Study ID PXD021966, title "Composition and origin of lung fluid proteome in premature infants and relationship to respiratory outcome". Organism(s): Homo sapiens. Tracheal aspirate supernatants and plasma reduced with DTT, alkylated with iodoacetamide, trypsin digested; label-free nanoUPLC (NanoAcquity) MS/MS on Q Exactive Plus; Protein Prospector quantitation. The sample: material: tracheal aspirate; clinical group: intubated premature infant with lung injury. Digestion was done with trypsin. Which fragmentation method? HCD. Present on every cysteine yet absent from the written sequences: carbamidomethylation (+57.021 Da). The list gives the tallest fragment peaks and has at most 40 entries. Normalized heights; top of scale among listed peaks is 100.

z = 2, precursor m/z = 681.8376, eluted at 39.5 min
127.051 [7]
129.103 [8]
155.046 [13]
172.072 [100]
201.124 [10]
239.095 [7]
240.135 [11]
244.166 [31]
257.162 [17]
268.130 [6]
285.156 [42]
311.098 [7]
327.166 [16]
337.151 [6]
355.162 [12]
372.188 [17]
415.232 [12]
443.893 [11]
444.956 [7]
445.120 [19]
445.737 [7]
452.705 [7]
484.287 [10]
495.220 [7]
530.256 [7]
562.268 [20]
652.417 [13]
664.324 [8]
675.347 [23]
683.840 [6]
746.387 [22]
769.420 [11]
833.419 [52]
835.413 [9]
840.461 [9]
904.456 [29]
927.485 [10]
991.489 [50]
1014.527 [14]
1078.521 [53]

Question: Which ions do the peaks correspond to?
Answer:
y1-18	129.103
b2-17	155.046
b2	172.072
int. LS	201.124
y2	244.166
a3	257.162
b3-17	268.130
b3	285.156
b4-17	355.162
b4	372.188
y4	415.232
b6	530.256
y5	562.268
y6	675.347
y7	746.387
y8-64	769.420
y8	833.419
y9-64	840.461
y9	904.456
y10-64	927.485
y10	991.489
y11-64	1014.527
y11	1078.521

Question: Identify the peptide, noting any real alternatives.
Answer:
  GNLSSASAIM[+15.9949]GNPK 0.99

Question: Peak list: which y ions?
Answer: y2, y4, y5, y6, y7, y8, y9, y10 and y11.

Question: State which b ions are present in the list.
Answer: b2, b3, b4 and b6.

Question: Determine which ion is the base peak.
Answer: Identity of m/z 172.072: b2 - the first 2 residues (GN), charge 1+.

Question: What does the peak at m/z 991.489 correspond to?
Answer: You are looking at y10 at m/z 991.489, which corresponds to the last 10 residues (SASAIMGNPK), charge 1+.